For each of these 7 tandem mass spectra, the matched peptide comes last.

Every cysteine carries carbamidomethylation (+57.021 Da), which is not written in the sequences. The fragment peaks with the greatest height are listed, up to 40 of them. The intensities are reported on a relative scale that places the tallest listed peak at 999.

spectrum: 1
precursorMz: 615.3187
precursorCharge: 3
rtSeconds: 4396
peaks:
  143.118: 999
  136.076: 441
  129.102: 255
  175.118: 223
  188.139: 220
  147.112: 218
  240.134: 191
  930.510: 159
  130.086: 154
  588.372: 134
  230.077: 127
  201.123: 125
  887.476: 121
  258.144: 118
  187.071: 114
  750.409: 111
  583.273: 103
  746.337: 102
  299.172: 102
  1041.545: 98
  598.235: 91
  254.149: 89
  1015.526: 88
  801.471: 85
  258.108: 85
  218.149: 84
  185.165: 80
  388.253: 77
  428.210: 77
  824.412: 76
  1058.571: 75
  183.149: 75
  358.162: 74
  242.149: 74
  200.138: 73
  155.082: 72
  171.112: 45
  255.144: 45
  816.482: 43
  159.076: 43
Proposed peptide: (carb)-ACLERIQELEDLLAK
Est. probability: 90%
Assignments: y(1)-H2O (129.102); y(1) (147.112); y(8) (930.510); y(1)-NH3 (130.086); y(2)-NH3 (201.123); y(9)-NH3 (1041.545); y(7) (801.471); y(2) (218.149); y(9) (1058.571); y(2)-H2O (200.138)

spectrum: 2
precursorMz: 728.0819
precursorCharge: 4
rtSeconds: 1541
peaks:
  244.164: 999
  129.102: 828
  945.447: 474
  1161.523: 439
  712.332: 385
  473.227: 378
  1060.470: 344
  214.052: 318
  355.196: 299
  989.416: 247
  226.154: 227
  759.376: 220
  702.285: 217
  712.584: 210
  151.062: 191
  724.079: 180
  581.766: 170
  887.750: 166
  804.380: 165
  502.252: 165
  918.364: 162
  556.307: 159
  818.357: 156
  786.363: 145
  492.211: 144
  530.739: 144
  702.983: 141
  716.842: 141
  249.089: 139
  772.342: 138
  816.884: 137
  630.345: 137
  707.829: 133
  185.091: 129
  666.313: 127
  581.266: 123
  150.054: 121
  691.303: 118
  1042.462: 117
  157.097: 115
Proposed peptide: TM(ox)KDQALKDDDAETGLTDGEEKEEPK
Est. probability: 99%
Assignments: y(2) (244.164); y(1)-H2O (129.102); y(8) (945.447); y(10) (1161.523); y(8)++ (473.227); y(9) (1060.470); y(3)-H2O (355.196); y(18)++ (989.416); y(2)-H2O (226.154); y(6) (759.376); b(10)++ (581.766); y(24)+++ (887.750); b(7) (804.380); y(4) (502.252); b(15)++ (818.357); b(7)-H2O (786.363); b(4) (492.211); y(9)++ (530.739); y(13)++ (716.842); b(2) (249.089); y(14)-H2O++ (772.342); y(15)++ (816.884); y(5) (630.345); y(13)-H2O++ (707.829); b(2)-CH4SO (185.091); y(12)++ (666.313); y(10)++ (581.266); b(6) (691.303); y(9)-H2O (1042.462)

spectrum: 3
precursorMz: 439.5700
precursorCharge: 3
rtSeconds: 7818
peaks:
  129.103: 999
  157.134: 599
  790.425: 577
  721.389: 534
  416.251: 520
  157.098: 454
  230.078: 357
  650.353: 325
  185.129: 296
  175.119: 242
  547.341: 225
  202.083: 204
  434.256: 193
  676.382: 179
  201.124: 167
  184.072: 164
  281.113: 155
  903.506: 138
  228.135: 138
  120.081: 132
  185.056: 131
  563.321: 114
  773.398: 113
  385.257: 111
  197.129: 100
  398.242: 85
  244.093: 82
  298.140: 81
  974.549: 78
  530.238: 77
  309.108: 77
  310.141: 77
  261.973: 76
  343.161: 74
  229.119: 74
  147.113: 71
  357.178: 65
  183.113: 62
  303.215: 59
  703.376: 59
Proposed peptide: NDIAINELMKR
Est. probability: 90%
Assignments: y(6) (790.425); b(2) (230.078); y(1) (175.119); y(4) (547.341); a(2) (202.083); y(3) (434.256); y(5) (676.382); y(7) (903.506); y(6)-NH3 (773.398); y(8) (974.549); b(3) (343.161); int INE (357.178); y(2) (303.215)

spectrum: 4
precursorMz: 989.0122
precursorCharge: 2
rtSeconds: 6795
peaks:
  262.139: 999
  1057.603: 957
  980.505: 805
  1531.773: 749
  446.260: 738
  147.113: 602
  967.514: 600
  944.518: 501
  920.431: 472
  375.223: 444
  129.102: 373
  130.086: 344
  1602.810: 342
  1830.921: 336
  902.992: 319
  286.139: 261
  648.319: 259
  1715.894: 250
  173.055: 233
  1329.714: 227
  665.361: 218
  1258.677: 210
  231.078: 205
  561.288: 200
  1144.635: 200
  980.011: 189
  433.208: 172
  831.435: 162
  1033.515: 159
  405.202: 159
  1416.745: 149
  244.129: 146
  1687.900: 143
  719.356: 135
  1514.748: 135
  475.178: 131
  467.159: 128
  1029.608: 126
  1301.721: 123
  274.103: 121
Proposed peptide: (carb)-EIFLRELISNASDALDK
Est. probability: 90%
Assignments: y(2) (262.139); b(8) (1057.603); parent-NH3++ (980.505); b(13) (1531.773); y(4) (446.260); y(1) (147.113); b(7) (944.518); y(9) (920.431); y(3) (375.223); y(1)-H2O (129.102); y(1)-NH3 (130.086); b(14) (1602.810); b(16) (1830.921); y(16)++ (902.992); b(2) (286.139); y(6) (648.319); b(15) (1715.894); b(1) (173.055); b(11) (1329.714); b(11)++ (665.361); b(10) (1258.677); y(5) (561.288); b(9) (1144.635); parent-H2O++ (980.011); b(3) (433.208); b(6) (831.435); y(10) (1033.515); b(12) (1416.745); y(2)-H2O (244.129); a(15) (1687.900); y(7) (719.356); b(13)-NH3 (1514.748); a(8) (1029.608); a(11) (1301.721); int ASD (274.103)

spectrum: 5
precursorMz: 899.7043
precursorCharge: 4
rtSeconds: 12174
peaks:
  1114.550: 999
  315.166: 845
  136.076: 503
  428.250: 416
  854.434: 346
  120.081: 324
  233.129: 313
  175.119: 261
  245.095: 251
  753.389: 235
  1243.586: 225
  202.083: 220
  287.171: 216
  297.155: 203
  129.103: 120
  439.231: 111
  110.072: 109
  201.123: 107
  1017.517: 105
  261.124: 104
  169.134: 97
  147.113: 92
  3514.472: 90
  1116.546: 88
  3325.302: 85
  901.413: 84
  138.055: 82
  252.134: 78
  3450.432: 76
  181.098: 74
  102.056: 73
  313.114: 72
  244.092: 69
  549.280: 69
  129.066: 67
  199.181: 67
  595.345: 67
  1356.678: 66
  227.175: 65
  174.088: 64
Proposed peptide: NSLLIAPM(ox)PTASTAQILGNNESIEPYTSNIYTR
Est. probability: 90%
Assignments: y(9) (1114.550); b(3) (315.166); immonium Y (136.076); b(4) (428.250); y(7) (854.434); int PY-CO (233.129); y(1) (175.119); int PM(ox) (245.095); y(6) (753.389); y(10) (1243.586); b(2) (202.083); a(3) (287.171); b(3)-H2O (297.155); y(3) (439.231); int SL (201.123); int PY (261.124); immonium E (102.056); int NE (244.092); int LL-CO (199.181); b(6)-NH3 (595.345); y(11) (1356.678); int LL (227.175); a(2) (174.088)

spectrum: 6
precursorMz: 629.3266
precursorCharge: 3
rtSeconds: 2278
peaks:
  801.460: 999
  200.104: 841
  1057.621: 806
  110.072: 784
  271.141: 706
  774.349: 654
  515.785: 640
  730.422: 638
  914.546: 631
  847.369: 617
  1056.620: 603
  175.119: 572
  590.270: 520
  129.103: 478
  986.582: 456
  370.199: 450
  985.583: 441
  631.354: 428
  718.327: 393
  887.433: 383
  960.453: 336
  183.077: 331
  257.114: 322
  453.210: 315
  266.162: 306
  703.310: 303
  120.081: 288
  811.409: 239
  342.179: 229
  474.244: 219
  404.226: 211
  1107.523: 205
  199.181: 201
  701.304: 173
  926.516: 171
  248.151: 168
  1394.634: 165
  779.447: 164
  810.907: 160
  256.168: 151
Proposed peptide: HKLLSAEFLEQHYDR
Est. probability: 98%
Assignments: immonium H (110.072); y(6) (847.369); y(1) (175.119); y(4) (590.270); y(5) (718.327); y(7) (960.453); y(3) (453.210); b(2) (266.162); immonium F (120.081); y(13)++ isotope (811.409); y(8) (1107.523); y(5)-NH3 (701.304); b(8) (926.516); b(2)-H2O (248.151); y(11) (1394.634); b(7) (779.447); y(13)++ (810.907)

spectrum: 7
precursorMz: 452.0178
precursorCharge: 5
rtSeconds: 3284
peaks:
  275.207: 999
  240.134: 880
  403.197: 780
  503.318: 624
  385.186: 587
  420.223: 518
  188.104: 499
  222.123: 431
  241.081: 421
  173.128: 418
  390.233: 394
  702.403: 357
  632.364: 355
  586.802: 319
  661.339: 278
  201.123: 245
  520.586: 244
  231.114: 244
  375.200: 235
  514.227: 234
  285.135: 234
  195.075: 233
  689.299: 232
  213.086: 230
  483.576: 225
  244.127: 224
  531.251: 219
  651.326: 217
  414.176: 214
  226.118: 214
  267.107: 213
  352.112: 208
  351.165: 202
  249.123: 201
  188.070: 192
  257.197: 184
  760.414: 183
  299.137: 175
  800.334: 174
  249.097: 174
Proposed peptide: EKYQEEFEHFQQELDKK with an M+1 precursor
Est. probability: 90%
Assignments: y(2) (275.207); b(2)-H2O (240.134); b(3)-H2O (403.197); y(4) (503.318); int KYQ (420.223); y(3) (390.233); y(5) (632.364); y(9)++ (586.802); y(11)+++ (483.576); b(4)-H2O (531.251); y(10)++ (651.326); int FEH (414.176); y(2)-H2O (257.197); y(6) (760.414)

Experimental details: Material from Homo sapiens was analysed. The proteins underwent trypsin digestion. Fragmentation was done with HCD.